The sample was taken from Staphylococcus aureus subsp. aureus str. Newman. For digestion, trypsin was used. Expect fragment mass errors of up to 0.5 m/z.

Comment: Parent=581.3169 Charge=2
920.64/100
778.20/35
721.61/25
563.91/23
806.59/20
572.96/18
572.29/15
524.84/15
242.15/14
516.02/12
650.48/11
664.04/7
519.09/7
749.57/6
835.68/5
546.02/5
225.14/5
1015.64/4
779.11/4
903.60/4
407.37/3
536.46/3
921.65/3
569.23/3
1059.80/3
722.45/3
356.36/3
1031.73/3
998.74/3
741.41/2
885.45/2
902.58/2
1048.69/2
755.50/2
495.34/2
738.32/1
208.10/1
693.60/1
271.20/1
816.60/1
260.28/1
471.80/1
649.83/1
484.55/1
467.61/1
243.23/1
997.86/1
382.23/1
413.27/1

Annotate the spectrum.
260.28 (y2 +IK); 407.37 (y3 +F); 536.46 (y4 +E); 650.48 (y5 +N); 749.57 (y6 +V); 806.59 (y7 +G); 920.64 (y8 +N); 1048.69 (y9 +Q); 524.84 (y9^2+); 242.15 (b2 +IQ); 356.36 (b3 +N); 755.50 (b7); 1015.64 (b9 +FI); 903.60 (y8-17); 1031.73 (y9-17); 516.02 (y9-18^2+); 225.14 (b2-17); 885.45 (b8-17); 998.74 (b9-17); 572.29 (p-18^2+); 921.65 (y8 isotope)

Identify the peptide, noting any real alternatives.
#1 IQNGVNEFIK	0.99

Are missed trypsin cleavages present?
None present.

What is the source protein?
Peptidase M20 domain-containing protein 2 (NWMN_2037, A0A0H3KI11), residues 277 to 286.

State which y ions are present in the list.
y2, y3, y4, y5, y6, y7, y8 and y9.

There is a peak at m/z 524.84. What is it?
For m/z 524.84, the assignment is y9^2+: the last 9 residues (QNGVNEFIK), charge 2+.